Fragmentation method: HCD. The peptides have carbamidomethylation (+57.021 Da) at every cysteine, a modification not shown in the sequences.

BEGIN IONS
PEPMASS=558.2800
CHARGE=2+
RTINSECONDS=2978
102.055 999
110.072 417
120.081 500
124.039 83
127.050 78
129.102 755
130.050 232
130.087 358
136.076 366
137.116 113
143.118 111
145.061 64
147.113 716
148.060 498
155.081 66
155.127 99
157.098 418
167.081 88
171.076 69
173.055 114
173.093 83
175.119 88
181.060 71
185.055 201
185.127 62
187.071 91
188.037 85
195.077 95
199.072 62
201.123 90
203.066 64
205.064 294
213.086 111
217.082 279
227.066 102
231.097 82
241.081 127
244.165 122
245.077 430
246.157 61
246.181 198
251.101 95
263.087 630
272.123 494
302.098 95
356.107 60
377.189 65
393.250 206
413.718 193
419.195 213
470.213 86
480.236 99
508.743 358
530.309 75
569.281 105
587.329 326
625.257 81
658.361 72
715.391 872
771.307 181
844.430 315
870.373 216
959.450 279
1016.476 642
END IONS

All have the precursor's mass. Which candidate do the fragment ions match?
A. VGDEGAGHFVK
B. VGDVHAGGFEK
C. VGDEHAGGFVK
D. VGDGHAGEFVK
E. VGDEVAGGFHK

Answer: A, VGDEGAGHFVK. Ion matches (b and y): 15 for A, 8 for B, 12 for C, 11 for D and 9 for E.

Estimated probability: 99%
Interpreted peaks: immonium E 102.055 | immonium H 110.072 | immonium F 120.081 | a2 129.102 | y1-NH3 130.087 | internal GD-CO 145.061 | y1 147.113 | b2 157.098 | internal GD 173.055 | internal EG 187.071 | internal DE-CO 217.082 | internal DE-H2O 227.066 | internal DE 245.077 | y2 246.181 | b3 272.123 | internal GDE 302.098 | y3 393.250 | y8-H2O++ 413.718 | y9++ 480.236 | y10++ 508.743 | y4 530.309 | y5 587.329 | y6 658.361 | y7 715.391 | y8 844.430 | b9 870.373 | y9 959.450 | y10 1016.476